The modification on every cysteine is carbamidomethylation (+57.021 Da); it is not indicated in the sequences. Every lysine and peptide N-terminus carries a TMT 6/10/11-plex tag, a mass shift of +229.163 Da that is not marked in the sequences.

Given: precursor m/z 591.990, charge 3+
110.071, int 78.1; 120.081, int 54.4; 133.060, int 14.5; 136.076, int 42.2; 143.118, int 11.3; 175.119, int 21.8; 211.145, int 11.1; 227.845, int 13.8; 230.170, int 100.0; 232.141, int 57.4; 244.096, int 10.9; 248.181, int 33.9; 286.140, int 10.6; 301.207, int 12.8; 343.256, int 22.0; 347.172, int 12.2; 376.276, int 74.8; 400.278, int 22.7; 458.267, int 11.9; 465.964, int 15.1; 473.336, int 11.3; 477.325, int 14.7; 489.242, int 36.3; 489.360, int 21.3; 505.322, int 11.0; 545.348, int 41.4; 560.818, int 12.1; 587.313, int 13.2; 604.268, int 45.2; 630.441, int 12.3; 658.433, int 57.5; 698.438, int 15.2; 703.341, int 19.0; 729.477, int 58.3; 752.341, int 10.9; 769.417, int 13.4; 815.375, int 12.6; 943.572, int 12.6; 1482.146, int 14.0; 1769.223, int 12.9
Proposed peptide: LTTIAVDQVDAADGR
ID confidence: 0.99
Close rivals: none found
Mods: only the fixed ones | Matched intensity: 47% | Cleavages seen: 11 of 14 | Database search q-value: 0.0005 | Protein match: Semaphorin-3F (SEMA3F, Q13275) | Position in protein: 463-477 | Protein's organism: Homo sapiens | Neutral mass: 1772.948 Da
Annotated peaks:
  230.170 cleaved tag
  729.477 b5
  658.433 b4
  232.141 y2
  604.268 y6
  545.348 b3
  489.242 y5
  343.256 b1
  175.119 y1
  703.341 y7
  943.572 b7
  630.441 a4
  347.172 y3
  286.140 AVD internal

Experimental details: This sample is of Homo sapiens origin. Sample conditions: material: vitreous humor. Peptides were produced with trypsin as the protease. Fragmentation by HCD; spectra measured on Orbitrap Exploris 480.